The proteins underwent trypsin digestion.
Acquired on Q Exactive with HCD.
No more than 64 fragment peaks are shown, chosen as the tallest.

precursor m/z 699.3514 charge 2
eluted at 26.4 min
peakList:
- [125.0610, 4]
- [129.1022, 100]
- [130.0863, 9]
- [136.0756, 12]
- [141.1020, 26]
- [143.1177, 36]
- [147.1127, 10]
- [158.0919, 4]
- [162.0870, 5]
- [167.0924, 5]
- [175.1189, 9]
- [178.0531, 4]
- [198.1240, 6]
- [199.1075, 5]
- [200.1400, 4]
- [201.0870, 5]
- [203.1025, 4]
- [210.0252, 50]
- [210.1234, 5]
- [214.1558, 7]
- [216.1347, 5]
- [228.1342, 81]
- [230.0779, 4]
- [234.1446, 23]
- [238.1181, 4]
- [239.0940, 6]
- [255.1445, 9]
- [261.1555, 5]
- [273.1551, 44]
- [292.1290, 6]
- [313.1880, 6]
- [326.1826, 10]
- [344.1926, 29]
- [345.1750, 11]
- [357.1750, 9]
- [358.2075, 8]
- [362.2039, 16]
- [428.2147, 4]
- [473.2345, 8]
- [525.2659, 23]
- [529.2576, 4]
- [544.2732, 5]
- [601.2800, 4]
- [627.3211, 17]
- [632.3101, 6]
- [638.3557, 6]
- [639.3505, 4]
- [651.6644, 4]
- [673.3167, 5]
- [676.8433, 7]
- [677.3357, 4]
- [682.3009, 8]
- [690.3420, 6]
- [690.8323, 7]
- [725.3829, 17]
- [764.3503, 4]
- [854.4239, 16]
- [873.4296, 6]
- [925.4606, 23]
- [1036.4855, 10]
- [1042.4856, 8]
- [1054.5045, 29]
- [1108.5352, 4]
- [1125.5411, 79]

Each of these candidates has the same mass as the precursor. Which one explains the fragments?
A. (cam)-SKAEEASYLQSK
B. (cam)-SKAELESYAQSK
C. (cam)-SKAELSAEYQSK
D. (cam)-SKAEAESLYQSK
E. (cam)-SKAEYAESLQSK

Final answer: D, (cam)-SKAEAESLYQSK. In terms of matched b and y ions, the counts are 14 for A, 11 for B, 13 for C, 18 for D and 11 for E.

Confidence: very likely
Peak labels:
129.1022 y1-H2O
1125.5411 y10
273.1551 b2
1054.5045 y9
344.1926 b3
234.1446 y2
525.2659 y4
925.4606 y8
725.3829 y6
627.3211 y11 2+
854.4239 y7
362.2039 y3
136.0756 Imm-Y
345.1750 y3-NH3
147.1127 y1
1036.4855 b9
326.1826 b3-H2O
130.0863 y1-NH3
255.1445 b2-H2O
473.2345 b4
690.8323 parent-NH3 2+
638.3557 y5
690.3420 parent-H2O 2+
292.1290 int YQ
873.4296 b8
216.1347 y2-H2O
544.2732 b5
201.0870 int AE
673.3167 b6
428.2147 b8-H2O 2+
200.1400 int KA